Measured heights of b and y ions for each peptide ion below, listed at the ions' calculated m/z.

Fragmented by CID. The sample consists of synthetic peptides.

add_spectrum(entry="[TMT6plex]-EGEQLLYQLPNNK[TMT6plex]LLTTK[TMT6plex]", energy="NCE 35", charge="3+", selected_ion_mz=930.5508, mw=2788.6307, x=np.array([359.213,376.276,477.323,545.277,578.371,581.402,638.424,673.335,691.455,695.445,743.971,786.419,800.514,804.539,864.543,899.504,946.074,993.557,1002.617,1050.099,1059.159,1062.567,1106.641,1123.188,1157.165,1161.797,1187.709,1190.625,1207.688,1216.220,1275.840,1303.710,1389.883,1400.762,1486.936,1514.805,1600.020,1628.848]), abundance=np.array([5,22,5,10,23,44,8,10,8,2,25,23,11,9,18,100,3,20,18,18,4,10,13,10,2,7,6,14,4,4,5,19,1,2,16,2,2,2]), ion=["b1","y1","y2","b3","y3","y6++","y7++","b4","y4","y8++","y9++","b5","y10++","y5","y11++","b6","y12++","b13++","y13++","b14++","y14++","b7","b15++","y15++","b16++","y6","y16++","b8","b17++","y17++","y7","b9","y8","b10","y9","b11","y10","b12"])

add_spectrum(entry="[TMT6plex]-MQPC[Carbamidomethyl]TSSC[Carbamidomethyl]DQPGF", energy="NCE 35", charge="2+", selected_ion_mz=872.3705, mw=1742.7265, x=np.array([320.160,361.211,448.219,489.269,563.246,586.322,723.277,746.353,810.309,847.400,897.341,934.432,998.388,1021.464,1181.495,1255.472,1296.522,1383.530,1424.581]), abundance=np.array([45,4,2,21,2,1,5,8,11,9,4,12,2,7,5,15,5,1,100]), ion=["y3","b1","y4","b2","y5","b3","y6","b4","y7","b5","y8","b6","y9","b7","b8","y11","b9","y12","b10"])

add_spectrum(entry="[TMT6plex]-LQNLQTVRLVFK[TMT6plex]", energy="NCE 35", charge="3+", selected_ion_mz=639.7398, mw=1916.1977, x=np.array([343.254,376.276,446.303,471.313,495.837,523.344,546.361,585.356,591.861,610.390,622.413,648.404,666.932,697.938,698.440,723.953,735.497,771.472,787.983,826.498,927.546,1026.615,1394.868]), abundance=np.array([24,29,12,17,19,81,12,29,64,12,55,7,14,17,40,31,55,24,100,29,17,10,2]), ion=["b1","y1","y5++","b2","y6++","y2","y7++","b3","b8++","y8++","y3","b9++","y9++","b10++","b4","y10++","y4","b11++","y11++","b5","b6","b7","b10"])

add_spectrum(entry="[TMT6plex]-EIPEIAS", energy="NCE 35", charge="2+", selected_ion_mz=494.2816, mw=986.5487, x=np.array([177.087,290.171,472.297,516.266,698.392,811.476]), abundance=np.array([21,7,36,14,36,100]), ion=["y2","y3","b2","y5","b4","b5"])